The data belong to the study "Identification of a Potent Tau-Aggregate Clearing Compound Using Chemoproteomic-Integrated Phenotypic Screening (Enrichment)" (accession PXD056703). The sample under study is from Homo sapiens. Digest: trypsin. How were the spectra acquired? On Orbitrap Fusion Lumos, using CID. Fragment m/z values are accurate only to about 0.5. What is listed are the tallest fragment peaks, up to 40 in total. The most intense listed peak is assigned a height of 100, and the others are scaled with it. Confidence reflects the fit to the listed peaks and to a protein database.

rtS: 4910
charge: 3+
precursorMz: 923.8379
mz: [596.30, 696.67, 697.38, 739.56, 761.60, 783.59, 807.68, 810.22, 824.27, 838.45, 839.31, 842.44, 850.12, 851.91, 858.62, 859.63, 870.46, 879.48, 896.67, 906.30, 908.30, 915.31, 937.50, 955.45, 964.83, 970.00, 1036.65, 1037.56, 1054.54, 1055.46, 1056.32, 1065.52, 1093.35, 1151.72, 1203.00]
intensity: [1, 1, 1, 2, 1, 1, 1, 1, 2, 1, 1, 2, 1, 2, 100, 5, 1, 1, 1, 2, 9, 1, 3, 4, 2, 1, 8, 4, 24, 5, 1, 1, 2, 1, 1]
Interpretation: SEPAAEEGALVPPEPIPGTAQPVK[+229.1629]R [strong, 90%]
Calculated mass: 2768.4911 Da
Precursor mass error: +0.3 ppm
Matched intensity: 81%
Bond coverage: 3 of 24
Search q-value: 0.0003
From protein: Tether containing UBX domain for GLUT4 (ASPSCR1, Q9BZE9)
Protein positions: 513-537
Taxon: Homo sapiens
Measured neutral mass: 2768.492 Da
Order not fixed by the main ion series: S1-A9, P12-R25
Interpreted peaks: 858.62 [y_14(2+)] | 908.30 [y_15(2+)] | 964.83 [y_16(2+)] | 955.45 [b_10] | 1054.54 [b_11] | 824.27 [b_9-H2O] | 937.50 [b_10-H2O] | 1036.65 [b_11-H2O] | 1037.56 [b_11-H2O isotope] | 1055.46 [b_11 isotope]